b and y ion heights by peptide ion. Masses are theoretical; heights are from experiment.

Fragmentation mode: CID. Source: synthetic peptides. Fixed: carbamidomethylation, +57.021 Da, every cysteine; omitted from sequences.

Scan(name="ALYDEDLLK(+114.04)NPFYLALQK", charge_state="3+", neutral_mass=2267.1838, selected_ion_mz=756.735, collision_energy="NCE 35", masses=[275.1714, 348.1918, 368.2236, 388.2554, 441.7578, 459.2926, 463.2187, 490.2842, 547.3057, 572.3766, 588.3008, 592.2613, 645.3223, 668.3746, 693.8486, 707.2883, 724.9166, 735.4399, 767.3828, 781.4587, 820.3723, 838.9722, 848.9145, 882.5084, 903.4935, 905.4565, 933.4564, 940.9751, 961.0069, 979.5612, 997.5171, 1042.5386, 1061.5464, 1093.6040, 1099.0806, 1175.5942, 1289.6372, 1335.7419], heights=[7, 5, 2, 11, 4, 34, 7, 84, 63, 37, 12, 11, 25, 60, 4, 13, 24, 67, 3, 14, 35, 28, 11, 22, 25, 22, 53, 13, 27, 74, 8, 100, 8, 30, 2, 24, 20, 1], annotation=["y2", "b3", "y6++", "y3", "y7++", "y4", "b4", "y8++", "y9++", "y5", "b9++", "b5", "b10++", "y10++", "b11++", "b6", "y11++", "y6", "b12++", "y12++", "b7", "y13++", "b13++", "y7", "y14++", "b14++", "b8", "b15++", "y15++", "y8", "b16++", "y16++", "b17++", "y9", "y17++", "b9", "b10", "y10"])

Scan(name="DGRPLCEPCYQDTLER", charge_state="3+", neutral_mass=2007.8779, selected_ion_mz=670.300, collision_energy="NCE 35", masses=[209.1264, 259.6503, 270.1505, 304.1616, 317.1638, 329.1568, 350.1658, 381.1931, 414.6871, 417.2456, 426.2096, 463.2134, 518.2933, 539.2936, 542.7401, 543.2288, 591.2664, 624.7604, 633.3203, 655.7877, 688.7897, 699.3243, 735.8030, 746.3032, 761.3788, 792.3451, 796.8270, 828.3669, 840.8715, 853.3691, 917.8904, 918.9220, 924.4421, 925.4196, 947.4327, 1084.4728, 1085.4503, 1181.5255, 1248.5135], heights=[2, 2, 2, 8, 3, 14, 4, 4, 17, 8, 3, 16, 16, 19, 8, 31, 100, 67, 55, 17, 20, 17, 4, 13, 42, 3, 7, 87, 32, 12, 8, 13, 31, 15, 3, 5, 12, 19, 2], annotation=["y3++", "y4++", "b5++", "y2", "y5++", "b3", "b6++", "y6++", "b7++", "y3", "b4", "b8++", "y4", "b5", "y8++", "b9++", "y9++", "b10++", "y5", "y10++", "b11++", "b6", "y11++", "b12++", "y6", "y12++", "b13++", "b7", "y13++", "b14++", "b15++", "y14++", "y7", "b8", "y15++", "y8", "b9", "y9", "b10"])

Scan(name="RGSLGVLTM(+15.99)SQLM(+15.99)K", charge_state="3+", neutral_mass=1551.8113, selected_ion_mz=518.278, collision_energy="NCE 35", masses=[285.6715, 294.1482, 311.6651, 342.2136, 385.1828, 392.7374, 407.2323, 414.2459, 435.7066, 466.2551, 471.2674, 492.2487, 509.7711, 535.2908, 570.3358, 573.8004, 622.3229, 630.3425, 683.4199, 703.8602, 769.3583, 784.4676, 870.4059, 931.5030, 983.4900], heights=[7, 33, 9, 27, 13, 49, 29, 4, 62, 24, 18, 47, 42, 16, 89, 29, 71, 49, 62, 100, 42, 11, 40, 4, 4], annotation=["b6++", "y2", "y5++", "b7++", "y6++", "b8++", "y3", "b4", "y7++", "b9++", "b5", "y8++", "b10++", "y4", "b6", "b11++", "y5", "b12++", "b7", "b13++", "y6", "b8", "y7", "b9", "y8"])

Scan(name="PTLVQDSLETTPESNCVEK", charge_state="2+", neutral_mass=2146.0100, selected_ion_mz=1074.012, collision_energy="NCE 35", masses=[411.2602, 535.2545, 539.3188, 649.2974, 654.3457, 736.3294, 741.3777, 854.4618, 865.3720, 868.8858, 918.4200, 962.4247, 974.9620, 983.5044, 1063.4724, 1084.5521, 1164.5201, 1185.5997, 1293.5627, 1406.6467, 1411.6951, 1493.6788, 1608.7058, 1612.7700, 1736.7643, 1835.8328, 1871.8691], heights=[4, 2, 5, 3, 12, 9, 2, 5, 2, 1, 1, 100, 1, 14, 23, 3, 40, 14, 33, 11, 3, 20, 14, 1, 9, 3, 2], annotation=["b4", "y4", "b5", "y5", "b6", "y6", "b7", "b8", "y7", "y15++", "y16++", "y8", "y17++", "b9", "y9", "b10", "y10", "b11", "y11", "y12", "b13", "y13", "y14", "b15", "y15", "y16", "b17"])

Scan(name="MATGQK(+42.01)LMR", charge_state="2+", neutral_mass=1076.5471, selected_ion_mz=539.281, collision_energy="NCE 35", masses=[175.1190, 203.0849, 304.1326, 306.1594, 359.2074, 361.1540, 386.7047, 387.7182, 419.2435, 438.2420, 452.2250, 473.7606, 489.2126, 589.3490, 659.3181, 717.4076, 772.4022, 774.4291, 875.4767, 903.4427, 946.5139], heights=[15, 11, 10, 21, 2, 2, 1, 1, 15, 100, 6, 15, 6, 20, 8, 14, 10, 36, 49, 11, 8], annotation=["y1", "b2", "b3", "y2", "y5++", "b4", "b7++", "y6++", "y3", "y7++", "b8++", "y8++", "b5", "y4", "b6", "y5", "b7", "y6", "y7", "b8", "y8"])

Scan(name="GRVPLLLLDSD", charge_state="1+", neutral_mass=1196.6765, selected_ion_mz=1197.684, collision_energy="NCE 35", masses=[636.4191, 749.5032, 862.5873, 885.4928, 977.6143, 1064.6462], heights=[1, 2, 3, 2, 100, 7], annotation=["b6", "b7", "b8", "y8", "b9", "b10"])

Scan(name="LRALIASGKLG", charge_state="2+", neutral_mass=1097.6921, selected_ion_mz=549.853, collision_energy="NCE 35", masses=[189.1234, 270.1924, 317.2183, 374.2398, 454.3136, 455.7953, 461.2718, 493.3113, 512.3373, 532.3090, 567.3977, 638.4348, 645.3930, 725.4669, 782.4883, 829.5142, 910.5833], heights=[4, 2, 2, 3, 6, 20, 6, 2, 100, 19, 19, 23, 2, 22, 36, 2, 32], annotation=["y2", "b2", "y3", "y4", "b4", "b9++", "y5", "y10++", "b10++", "y6", "b5", "b6", "y7", "b7", "b8", "y9", "b9"])